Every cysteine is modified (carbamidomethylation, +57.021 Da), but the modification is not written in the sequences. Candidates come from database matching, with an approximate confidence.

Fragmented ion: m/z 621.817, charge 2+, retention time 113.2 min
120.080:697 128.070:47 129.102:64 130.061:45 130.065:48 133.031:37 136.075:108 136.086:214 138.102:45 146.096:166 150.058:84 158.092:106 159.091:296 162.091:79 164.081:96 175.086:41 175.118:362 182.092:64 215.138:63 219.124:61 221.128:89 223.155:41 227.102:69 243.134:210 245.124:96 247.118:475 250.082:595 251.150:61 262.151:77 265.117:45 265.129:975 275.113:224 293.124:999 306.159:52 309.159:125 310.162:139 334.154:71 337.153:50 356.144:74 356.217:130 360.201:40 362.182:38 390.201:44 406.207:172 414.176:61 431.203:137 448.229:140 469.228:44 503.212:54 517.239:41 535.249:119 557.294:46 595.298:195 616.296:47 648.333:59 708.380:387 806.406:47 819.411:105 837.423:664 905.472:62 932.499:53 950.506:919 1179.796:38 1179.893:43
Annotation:
immonium F: 120.080
a1: 128.070
y1-NH3: 158.092
immonium W: 159.091
y1: 175.118
int LE-CO: 215.138
int HL-CO: 223.155
int LE: 243.134
y2-NH3: 245.124
int HL: 251.150
y2: 262.151
a2: 265.129
b2-H2O: 275.113
b2: 293.124
int FW-CO: 306.159
int FW: 334.154
int LEL: 356.217
int ELF: 390.201
b3: 406.207
y3-NH3: 431.203
y3: 448.229
b4-H2O: 517.239
b4: 535.249
y4: 595.298
b5: 648.333
y5: 708.380
y6-H2O: 819.411
y6: 837.423
y7-H2O: 932.499
y7: 950.506
Suggested sequence: [Delta:H(2)C(2)]-EHLELFWSR
Probability correct: 0.75
Neutral mass: 1241.619 Da

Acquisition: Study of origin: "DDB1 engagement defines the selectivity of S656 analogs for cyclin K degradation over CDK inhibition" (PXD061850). Species of origin: Homo sapiens. The sample: strain: OCI-AML5; material: cells. Protease used: trypsin. Instrument: Q Exactive HF, HCD.